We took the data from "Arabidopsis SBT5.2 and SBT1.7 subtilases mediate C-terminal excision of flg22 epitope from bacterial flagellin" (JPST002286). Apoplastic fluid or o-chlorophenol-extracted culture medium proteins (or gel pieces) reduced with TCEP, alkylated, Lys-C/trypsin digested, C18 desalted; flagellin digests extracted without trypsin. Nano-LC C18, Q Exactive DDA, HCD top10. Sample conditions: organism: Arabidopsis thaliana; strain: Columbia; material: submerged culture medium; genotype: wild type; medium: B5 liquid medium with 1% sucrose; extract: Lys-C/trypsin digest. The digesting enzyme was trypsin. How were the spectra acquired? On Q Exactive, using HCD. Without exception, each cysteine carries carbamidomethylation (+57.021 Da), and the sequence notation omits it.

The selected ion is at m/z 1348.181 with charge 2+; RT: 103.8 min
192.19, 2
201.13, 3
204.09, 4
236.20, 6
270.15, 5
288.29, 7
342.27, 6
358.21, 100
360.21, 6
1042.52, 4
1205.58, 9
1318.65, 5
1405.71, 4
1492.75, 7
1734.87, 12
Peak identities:
1042.52	y9
1205.58	y10 +Y
1318.65	y11 +I
1405.71	y12 +S
1492.75	y13 +S
1734.87	y15 +LE
201.13	b2 +IS
270.15	b3-H2O
Sequence: ISSVNPYTVLESSIYNAFTSEFVK (45%); else LSSVNPYTVLESSIYNAFTSEFVK (45%)